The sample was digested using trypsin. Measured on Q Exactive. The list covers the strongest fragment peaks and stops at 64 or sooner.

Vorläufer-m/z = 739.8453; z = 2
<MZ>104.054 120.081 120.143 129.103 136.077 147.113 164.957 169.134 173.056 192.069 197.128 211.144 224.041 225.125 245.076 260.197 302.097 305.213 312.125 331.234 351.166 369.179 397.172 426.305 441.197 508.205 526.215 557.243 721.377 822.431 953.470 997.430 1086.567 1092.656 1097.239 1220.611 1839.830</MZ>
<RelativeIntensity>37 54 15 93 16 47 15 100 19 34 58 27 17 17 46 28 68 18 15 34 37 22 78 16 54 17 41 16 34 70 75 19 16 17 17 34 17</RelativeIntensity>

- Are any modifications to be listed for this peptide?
  Yes, specifically cyclisation to pyroglutamate on the N-terminus.

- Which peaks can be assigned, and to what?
  y1-H2O+ at 129.10 | b4+ at 397.17 | y8+ at 953.47 | y7+ at 822.43 | int(GDE) at 302.10 | a2+ at 197.13 | Imm-F at 120.08 | y1+ at 147.11 | int(DE) at 245.08 | b5+ at 526.22 | Imm-M at 104.05 | y3+ at 331.23 | y6+ at 721.38 | y2+ at 260.20 | a4+ at 369.18 | int(GD) at 173.06 | b2+ at 225.13 | b5-H2O+ at 508.21

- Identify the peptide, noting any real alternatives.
  * [Gln->pyro-Glu]-QIGDEMTNFEALK - 0.99

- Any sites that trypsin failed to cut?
  No.

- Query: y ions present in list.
  y1, y2, y3, y6, y7 and y8.

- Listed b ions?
  b2, b4 and b5.